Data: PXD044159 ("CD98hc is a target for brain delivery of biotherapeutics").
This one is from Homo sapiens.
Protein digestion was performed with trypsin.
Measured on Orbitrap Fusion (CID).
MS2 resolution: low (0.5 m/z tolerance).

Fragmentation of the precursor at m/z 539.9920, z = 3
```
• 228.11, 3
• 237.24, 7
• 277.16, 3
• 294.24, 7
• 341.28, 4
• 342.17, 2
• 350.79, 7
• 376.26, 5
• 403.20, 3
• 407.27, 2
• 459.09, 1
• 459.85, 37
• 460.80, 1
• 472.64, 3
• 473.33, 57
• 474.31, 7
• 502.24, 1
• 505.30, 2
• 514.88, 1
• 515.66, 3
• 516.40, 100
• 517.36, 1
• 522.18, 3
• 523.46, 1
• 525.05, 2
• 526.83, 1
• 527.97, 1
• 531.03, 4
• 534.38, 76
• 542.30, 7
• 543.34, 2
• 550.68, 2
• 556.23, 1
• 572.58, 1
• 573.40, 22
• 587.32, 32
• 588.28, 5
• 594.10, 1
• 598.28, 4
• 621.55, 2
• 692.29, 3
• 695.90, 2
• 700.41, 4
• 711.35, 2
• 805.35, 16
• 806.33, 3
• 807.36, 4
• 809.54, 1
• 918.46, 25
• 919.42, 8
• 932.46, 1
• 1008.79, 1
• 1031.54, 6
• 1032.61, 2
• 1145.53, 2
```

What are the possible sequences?
[TMT6plex]-EFDAILINPK[TMT6plex]
ID confidence: 99%
Other contenders: none in contention

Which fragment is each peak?
376.26: y1, 473.33: y2, 237.24: y2^2+, 587.32: y3, 294.24: y3^2+, 700.41: y4, 350.79: y4^2+, 407.27: y5^2+, 692.29: b4, 805.35: b5, 403.20: b5^2+, 918.46: b6, 459.85: b6^2+, 1031.54: b7, 516.40: b7^2+, 1145.53: b8, 573.40: b8^2+, 474.31: y2 iso1, 588.28: y3 iso1, 806.33: b5 iso1, 919.42: b6 iso1, 1032.61: b7 iso1

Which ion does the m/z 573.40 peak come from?
Peak m/z 573.40 -> b8^2+: the first 8 residues (EFDAILIN), charge 2+.

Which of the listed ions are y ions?
y1, y2, y3, y4 and y5.

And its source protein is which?
Guanine deaminase (GDA, Q9Y2T3), residues 394 to 403.